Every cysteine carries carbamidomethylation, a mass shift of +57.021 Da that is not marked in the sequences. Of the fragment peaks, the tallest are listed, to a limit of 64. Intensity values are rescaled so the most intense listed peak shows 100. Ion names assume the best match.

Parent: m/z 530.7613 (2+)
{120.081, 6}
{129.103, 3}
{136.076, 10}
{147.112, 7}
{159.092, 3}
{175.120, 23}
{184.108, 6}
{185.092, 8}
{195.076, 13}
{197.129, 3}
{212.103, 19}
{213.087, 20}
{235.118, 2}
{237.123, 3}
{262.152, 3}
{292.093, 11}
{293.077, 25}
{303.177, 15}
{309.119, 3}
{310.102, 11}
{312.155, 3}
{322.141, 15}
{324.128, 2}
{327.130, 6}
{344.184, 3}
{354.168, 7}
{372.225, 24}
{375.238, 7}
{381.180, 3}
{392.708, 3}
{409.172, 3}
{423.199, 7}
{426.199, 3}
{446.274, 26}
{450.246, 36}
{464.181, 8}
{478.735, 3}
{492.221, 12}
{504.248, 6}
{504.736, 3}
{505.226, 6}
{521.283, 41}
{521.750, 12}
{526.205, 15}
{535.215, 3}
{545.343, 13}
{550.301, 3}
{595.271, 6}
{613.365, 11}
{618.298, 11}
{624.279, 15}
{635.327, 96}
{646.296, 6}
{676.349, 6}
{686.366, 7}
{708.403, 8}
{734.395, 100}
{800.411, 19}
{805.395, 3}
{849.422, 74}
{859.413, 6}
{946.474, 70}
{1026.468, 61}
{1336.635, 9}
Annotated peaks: y1 +R 175.120 | y2 +Q 303.177 | y3 +F 450.246 | y4 +A 521.283 | y5 +N 635.327 | y6 +V 734.395 | y7 +D 849.422 | y8 +P 946.474 | b2 +NP 212.103 | b3 +D 327.130 | b4 +V 426.199 | y5-NH3 618.298 | b2-NH3 195.076 | b3-H2O 309.119 | b3-NH3 310.102 | b4-NH3 409.172 | a2 184.108 | int(PD-CO) 185.092 | int(PD) 213.087 | int(PDV) 312.155 | imm(F) 120.081
Leading candidate: NPDVNAFQR
ID confidence: very high
Chemical formula: C45H69N15O15
Theoretical neutral mass: 1059.5098 Da
Mass error: -1.6 ppm
Matched intensity: 58%
Bond coverage: 8 of 8
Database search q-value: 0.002
Neutral mass: 1059.508 Da
Cleavage: one end was not made by the enzyme

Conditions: Species listed for the study: Spodoptera frugiperda and Trichoplusia ni. Conditions of this sample: strain: High Five; material: cells; extract: tryptic peptides, high pH reversed-phase prefractionated; method: MaxQuant Andromeda peak list, HCD FTMS. Enzymatic digestion was performed using trypsin. Fragment m/z values are singly charged equivalents where a charge could be assigned, and as recorded otherwise.